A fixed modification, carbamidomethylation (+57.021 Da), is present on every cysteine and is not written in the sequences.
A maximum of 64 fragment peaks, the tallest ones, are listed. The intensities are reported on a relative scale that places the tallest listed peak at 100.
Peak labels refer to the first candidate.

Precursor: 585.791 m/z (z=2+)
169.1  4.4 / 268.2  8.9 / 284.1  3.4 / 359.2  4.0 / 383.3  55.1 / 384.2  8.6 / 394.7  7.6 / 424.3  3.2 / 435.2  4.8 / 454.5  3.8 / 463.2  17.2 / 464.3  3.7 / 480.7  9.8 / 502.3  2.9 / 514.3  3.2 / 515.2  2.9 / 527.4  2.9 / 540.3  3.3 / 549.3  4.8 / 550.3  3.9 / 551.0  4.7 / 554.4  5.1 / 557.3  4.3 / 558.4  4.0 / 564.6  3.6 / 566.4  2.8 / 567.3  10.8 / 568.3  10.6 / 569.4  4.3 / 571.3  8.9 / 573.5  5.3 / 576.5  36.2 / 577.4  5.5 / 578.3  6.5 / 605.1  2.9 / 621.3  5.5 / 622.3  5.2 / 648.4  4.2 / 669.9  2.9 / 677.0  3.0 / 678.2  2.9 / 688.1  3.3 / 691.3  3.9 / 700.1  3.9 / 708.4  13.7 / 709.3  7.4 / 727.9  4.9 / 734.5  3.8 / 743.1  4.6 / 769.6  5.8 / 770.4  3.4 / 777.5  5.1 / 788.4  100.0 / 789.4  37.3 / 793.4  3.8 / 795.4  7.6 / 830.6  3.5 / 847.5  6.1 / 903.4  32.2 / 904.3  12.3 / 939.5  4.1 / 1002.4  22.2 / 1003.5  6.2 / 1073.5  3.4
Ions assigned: 463.2: y4 | 578.3: y5 +D | 788.4: y7 +PL | 394.7: y7++ | 903.4: y8 +D | 1002.4: y9 +V | 1073.5: y10 +A | 169.1: b2 +PA | 268.2: b3 +V | 383.3: b4 +D | 708.4: b7 +PLD | 795.4: b8 +S | 359.2: y3-NH3 | 777.5: b8-H2O | 576.5: p-H2O++ | 384.2: b4 isotope | 464.3: y4 isotope | 709.3: b7 isotope | 789.4: y7 isotope | 904.3: y8 isotope | 1003.5: y9 isotope
Likeliest peptide: PAVDPLDSNSR (prob. 0.98)
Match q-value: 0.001
Termini: one end was not made by the enzyme
Stretches of unproven order: P5-L6, N9-R11

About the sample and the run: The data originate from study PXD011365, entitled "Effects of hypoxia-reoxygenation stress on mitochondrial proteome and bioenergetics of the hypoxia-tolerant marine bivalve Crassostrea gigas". Biological source: Magallana gigas. Cleaved with trypsin. The fragments were produced by CID. Fragment tolerance: 0.5 m/z.